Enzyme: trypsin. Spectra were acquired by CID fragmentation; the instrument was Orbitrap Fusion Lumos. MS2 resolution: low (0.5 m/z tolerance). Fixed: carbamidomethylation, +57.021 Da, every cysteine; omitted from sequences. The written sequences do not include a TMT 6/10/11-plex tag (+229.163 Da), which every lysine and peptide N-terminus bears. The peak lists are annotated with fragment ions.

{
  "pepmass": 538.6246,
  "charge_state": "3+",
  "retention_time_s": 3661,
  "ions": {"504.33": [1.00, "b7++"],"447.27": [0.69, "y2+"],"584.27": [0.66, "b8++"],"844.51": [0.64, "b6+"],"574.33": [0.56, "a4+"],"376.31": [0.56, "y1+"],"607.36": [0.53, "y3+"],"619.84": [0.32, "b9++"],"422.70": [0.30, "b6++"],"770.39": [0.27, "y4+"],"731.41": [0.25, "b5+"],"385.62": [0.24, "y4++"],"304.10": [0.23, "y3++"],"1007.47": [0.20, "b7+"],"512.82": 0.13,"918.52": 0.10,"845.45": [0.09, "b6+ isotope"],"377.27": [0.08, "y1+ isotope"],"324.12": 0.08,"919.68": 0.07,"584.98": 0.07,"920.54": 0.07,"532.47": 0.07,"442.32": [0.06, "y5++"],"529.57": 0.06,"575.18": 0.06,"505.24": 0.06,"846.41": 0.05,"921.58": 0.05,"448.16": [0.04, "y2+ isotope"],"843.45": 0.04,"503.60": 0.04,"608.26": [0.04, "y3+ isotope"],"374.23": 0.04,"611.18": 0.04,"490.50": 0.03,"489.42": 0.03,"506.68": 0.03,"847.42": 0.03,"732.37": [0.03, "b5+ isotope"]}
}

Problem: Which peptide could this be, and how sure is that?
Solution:
  SVEGEIYCAK | high, 99%

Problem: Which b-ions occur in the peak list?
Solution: b5, b6, b7, b8 and b9.

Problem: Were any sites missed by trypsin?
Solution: Count: 0.

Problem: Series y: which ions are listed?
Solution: y1, y2, y3, y4 and y5.

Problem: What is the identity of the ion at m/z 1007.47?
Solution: m/z 1007.47 is due to b7+, that is, the first 7 residues (SVEGEIY), charge 1+.